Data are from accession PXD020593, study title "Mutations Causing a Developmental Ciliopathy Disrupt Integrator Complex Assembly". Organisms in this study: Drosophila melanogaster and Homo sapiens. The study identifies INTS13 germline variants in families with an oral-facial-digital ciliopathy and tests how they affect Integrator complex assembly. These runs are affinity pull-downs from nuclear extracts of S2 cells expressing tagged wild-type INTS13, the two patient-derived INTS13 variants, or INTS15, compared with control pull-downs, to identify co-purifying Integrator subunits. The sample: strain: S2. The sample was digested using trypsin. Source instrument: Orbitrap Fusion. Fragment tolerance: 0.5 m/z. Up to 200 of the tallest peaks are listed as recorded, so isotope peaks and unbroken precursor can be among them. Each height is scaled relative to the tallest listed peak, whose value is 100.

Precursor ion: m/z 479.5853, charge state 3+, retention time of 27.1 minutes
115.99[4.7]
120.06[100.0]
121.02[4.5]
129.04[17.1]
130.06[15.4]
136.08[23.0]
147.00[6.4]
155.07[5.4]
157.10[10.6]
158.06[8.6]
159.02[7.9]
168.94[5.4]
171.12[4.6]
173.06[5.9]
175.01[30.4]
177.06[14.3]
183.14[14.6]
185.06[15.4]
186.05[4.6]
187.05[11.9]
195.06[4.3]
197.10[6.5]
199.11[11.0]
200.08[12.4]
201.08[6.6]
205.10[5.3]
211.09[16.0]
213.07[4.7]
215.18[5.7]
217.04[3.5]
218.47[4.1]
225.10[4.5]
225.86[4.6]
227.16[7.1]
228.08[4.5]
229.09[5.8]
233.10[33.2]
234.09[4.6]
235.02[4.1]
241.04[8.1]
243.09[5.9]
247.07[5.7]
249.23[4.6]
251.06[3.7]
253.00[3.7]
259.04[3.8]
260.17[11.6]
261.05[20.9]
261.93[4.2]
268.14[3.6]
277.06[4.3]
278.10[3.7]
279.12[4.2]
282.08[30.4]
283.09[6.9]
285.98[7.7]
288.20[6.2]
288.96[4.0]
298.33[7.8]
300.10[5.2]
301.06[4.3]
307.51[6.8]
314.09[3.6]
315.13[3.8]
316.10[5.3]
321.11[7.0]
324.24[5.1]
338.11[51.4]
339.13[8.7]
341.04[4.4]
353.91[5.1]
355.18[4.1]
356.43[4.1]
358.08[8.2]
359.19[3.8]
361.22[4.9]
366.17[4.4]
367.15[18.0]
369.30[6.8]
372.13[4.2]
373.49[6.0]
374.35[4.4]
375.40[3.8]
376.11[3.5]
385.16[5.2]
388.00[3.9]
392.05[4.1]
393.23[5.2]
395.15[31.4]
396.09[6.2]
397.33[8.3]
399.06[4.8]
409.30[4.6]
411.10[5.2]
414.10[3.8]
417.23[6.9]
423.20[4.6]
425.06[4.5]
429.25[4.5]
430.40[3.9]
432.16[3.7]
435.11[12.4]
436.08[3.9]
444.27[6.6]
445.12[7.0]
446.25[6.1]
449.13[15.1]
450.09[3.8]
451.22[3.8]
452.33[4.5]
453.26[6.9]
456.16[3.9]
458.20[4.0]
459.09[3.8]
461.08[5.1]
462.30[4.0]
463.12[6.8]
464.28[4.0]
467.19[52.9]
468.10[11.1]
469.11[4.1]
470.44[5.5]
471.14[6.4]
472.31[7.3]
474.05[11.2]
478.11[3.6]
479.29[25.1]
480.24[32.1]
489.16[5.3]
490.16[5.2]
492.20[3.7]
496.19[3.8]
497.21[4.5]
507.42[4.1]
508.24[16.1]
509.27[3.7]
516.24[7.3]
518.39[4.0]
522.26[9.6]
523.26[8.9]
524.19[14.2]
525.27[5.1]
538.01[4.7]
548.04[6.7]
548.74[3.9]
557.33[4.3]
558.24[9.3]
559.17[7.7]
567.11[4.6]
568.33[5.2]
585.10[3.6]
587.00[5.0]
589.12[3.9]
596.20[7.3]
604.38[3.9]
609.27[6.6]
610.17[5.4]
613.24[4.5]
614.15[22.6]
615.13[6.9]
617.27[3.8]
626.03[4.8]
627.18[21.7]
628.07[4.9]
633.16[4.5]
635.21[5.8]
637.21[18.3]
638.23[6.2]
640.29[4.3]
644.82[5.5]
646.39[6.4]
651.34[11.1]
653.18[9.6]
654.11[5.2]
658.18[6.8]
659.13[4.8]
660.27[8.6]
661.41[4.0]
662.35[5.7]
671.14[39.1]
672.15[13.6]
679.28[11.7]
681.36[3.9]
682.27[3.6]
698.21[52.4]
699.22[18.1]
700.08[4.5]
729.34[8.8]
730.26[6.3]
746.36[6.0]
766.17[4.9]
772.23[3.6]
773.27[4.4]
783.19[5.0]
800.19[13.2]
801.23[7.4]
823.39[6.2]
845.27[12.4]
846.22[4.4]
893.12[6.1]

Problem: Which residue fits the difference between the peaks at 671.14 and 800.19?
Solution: The spacing of 129.05 matches glutamate (E), whose residue mass is 129.04.

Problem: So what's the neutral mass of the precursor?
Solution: 1435.734 Da [(m/z − 1.00728) × 3].

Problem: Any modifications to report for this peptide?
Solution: Modifications to report: none.

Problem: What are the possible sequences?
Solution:
1. IPLALEEGFEYR: 0.99

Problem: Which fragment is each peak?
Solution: y1 = 175.01 | y2 = 338.11 | y3 = 467.19 | y4 = 614.15 | y5 = 671.14 | y6 = 800.19 | b2 = 211.09 | b4 = 395.15 | b5 = 508.24 | b6 = 637.21 | b8 = 823.39 | y3-H2O = 449.13 | a2 = 183.14 | a4 = 367.15 | y5-H2O or y11-H2O²⁺ = 653.18 | imm. F = 120.06 | imm. Y = 136.08 | b4 13C = 396.09 | y3 13C = 468.10 | b5 13C = 509.27 | y4 13C = 615.13 | b6 13C = 638.23 | y5 13C = 672.15 | y6 13C = 801.23

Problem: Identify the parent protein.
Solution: Regulatory protein zeste (apt-RB, D3DMD0, Drosophila melanogaster), residues 221 to 232; the same sequence is also encoded elsewhere (other genes: 1).